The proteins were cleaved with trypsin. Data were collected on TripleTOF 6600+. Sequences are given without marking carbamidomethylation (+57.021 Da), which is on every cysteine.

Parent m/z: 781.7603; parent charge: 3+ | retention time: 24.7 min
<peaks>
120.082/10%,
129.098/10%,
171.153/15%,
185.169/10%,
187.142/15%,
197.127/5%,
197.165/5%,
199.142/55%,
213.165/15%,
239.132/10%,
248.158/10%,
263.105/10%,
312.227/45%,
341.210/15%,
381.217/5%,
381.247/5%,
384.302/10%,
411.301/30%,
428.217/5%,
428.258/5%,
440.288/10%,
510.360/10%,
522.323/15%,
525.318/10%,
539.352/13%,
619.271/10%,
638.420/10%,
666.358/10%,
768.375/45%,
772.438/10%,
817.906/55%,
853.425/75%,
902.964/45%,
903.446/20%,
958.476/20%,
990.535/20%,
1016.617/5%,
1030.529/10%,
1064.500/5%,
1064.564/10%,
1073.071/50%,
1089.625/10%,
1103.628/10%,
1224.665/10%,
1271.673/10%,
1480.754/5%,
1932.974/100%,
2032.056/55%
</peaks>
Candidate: VVLVQVAVPSRGDVEEYQSLR
Assignment confidence: highly likely, 90%
Chemical formula: C103H171N29O33 | Calculated monoisotopic mass: 2342.2594 Da | Precursor error: -0.1 ppm | Matched intensity: 68% | Cleavages seen: 8 of 20 | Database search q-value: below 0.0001 | Precursor neutral mass: 2342.259 Da | Order not shown by the fragments: P9-E16, Y17-R21
Peak annotations:
666.358 → y(5)
768.375 → y(13)^2
817.906 → y(14)^2
853.425 → y(15)^2
902.964 → y(16)^2
1932.974 → y(17)
2032.056 → y(18)
1073.071 → y(19)^2
199.142 → b(2)
312.227 → b(3)
411.301 → b(4)
539.352 → b(5)
638.420 → b(6)
958.476 → y(17)-NH3^2
1064.564 → y(19)-NH3^2
522.323 → b(5)-NH3
197.127 → int VP
440.288 → int VLVQ